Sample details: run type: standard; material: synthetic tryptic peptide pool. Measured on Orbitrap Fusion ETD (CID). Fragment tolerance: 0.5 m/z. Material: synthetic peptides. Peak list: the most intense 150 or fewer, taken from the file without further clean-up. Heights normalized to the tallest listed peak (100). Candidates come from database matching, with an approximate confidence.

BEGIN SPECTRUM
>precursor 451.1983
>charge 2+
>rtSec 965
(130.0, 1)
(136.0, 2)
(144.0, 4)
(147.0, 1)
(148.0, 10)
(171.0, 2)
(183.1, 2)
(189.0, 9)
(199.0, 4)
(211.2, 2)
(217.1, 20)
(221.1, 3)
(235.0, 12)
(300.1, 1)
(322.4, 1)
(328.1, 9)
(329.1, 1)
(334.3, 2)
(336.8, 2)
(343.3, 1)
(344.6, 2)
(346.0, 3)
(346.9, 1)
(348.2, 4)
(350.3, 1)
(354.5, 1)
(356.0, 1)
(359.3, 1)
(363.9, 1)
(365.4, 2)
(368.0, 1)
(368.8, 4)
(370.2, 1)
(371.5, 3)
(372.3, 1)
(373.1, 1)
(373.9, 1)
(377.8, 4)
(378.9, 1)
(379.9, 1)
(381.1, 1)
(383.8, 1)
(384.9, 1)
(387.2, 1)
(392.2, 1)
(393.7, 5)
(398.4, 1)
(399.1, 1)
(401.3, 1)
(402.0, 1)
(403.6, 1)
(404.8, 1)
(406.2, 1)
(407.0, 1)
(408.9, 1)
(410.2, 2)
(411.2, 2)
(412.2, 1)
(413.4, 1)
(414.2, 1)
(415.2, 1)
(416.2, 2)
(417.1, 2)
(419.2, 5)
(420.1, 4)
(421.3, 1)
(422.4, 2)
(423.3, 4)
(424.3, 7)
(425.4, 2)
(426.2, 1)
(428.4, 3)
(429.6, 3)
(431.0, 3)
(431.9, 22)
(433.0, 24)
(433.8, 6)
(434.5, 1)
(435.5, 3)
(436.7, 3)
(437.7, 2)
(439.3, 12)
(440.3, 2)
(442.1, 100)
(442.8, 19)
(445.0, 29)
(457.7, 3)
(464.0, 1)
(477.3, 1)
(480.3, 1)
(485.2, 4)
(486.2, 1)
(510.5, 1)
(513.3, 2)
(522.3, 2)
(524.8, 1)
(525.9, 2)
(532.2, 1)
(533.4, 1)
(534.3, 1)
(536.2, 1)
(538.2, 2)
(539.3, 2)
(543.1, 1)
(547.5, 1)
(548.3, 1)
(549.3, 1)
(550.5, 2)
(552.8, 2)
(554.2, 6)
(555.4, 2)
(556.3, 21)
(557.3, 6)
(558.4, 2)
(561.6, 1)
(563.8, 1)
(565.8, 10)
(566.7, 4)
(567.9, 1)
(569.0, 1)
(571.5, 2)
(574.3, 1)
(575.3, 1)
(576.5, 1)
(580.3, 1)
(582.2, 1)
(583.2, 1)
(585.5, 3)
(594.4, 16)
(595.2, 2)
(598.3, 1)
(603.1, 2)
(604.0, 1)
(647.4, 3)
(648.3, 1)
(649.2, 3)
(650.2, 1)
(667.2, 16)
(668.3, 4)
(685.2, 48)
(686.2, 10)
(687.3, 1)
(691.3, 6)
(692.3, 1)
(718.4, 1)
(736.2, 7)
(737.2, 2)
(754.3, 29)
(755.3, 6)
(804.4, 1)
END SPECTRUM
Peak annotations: 442.1 = parent-H2O^2+, 685.2 = y6, 754.3 = b7, 556.3 = y5, 217.1 = b2, 667.2 = b6, 235.0 = y2, 686.2 = y6 iso1, 148.0 = y1, 328.1 = b3-H2O, 189.0 = a2, 736.2 = b7-H2O, 557.3 = y5 iso1, 755.3 = b7 iso1, 554.2 = b5, 393.7 = y7^2+, 348.2 = y3, 485.2 = y4, 668.3 = b6 iso1, 199.0 = b2-H2O, 346.0 = b3, 649.2 = b6-H2O, 538.2 = y5-H2O, 417.1 = b4, 555.4 = b5 iso1, 737.2 = b7-H2O iso1, 486.2 = y4 iso1, 650.2 = b6-H2O iso1
ID: DTEAHISE
Match probability: 99%
Precursor mass error: -0.5 ppm
Cleavage: one end was not made by the enzyme